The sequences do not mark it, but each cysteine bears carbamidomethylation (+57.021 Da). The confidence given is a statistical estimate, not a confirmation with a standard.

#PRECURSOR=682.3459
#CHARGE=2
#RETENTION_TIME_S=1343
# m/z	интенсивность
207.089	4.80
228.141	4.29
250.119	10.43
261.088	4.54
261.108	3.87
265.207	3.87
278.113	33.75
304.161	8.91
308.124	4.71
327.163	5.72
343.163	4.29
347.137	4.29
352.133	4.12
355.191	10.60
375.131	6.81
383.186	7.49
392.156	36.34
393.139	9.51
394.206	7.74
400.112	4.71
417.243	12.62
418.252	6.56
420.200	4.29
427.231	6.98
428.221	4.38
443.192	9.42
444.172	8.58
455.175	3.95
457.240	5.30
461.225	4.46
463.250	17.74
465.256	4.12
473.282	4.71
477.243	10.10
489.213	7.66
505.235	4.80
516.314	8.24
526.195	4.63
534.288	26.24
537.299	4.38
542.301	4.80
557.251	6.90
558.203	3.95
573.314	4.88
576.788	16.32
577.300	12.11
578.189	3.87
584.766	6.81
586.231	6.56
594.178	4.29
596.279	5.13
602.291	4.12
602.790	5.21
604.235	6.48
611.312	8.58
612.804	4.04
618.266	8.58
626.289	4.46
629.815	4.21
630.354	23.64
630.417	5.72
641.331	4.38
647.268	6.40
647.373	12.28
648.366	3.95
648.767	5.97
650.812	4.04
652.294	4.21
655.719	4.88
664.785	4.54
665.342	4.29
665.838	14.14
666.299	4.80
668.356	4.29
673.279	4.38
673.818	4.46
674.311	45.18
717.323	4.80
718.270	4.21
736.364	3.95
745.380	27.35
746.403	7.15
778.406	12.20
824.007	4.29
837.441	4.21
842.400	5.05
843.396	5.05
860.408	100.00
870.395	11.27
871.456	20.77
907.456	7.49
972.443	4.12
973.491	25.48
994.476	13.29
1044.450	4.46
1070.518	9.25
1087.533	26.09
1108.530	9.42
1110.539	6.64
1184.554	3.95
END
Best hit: AALNSEMIASQTK
Reliability: 99%
Elemental formula: C56H98N16O21S | Calculated mass: 1362.6813 Da | Mass error: -3.0 ppm | Explained intensity: 11% | Cleavages seen: 7 of 12 | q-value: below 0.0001 | Measured neutral mass: 1362.677 Da
Fragment ions:
y4 463.250
y5 534.288
y6 647.373
y7 778.406
y8 907.456
y10 1108.530
y11 2+ 611.312
b5 457.240
b7 717.323
Probable second peptide in the scan: YNNIDDNVIER (2+, m/z 682.82): b2 278.113, y2 304.161, b3 392.156, y3 417.243, y4 516.314, y5 630.354, y6 745.380, y7 860.408, y8 973.491, y9 1087.533

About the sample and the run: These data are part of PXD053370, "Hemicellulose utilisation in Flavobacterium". Biological source: Flavobacterium sp. F52. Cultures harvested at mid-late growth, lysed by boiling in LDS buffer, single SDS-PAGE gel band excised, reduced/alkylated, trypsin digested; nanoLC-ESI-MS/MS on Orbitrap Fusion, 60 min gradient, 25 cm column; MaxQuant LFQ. The sample: strain: DSM2064 (UW101); material: whole cells; medium: minimal A medium with xyloglucan. The proteins underwent trypsin digestion. For these measurements the instrument was Orbitrap Fusion.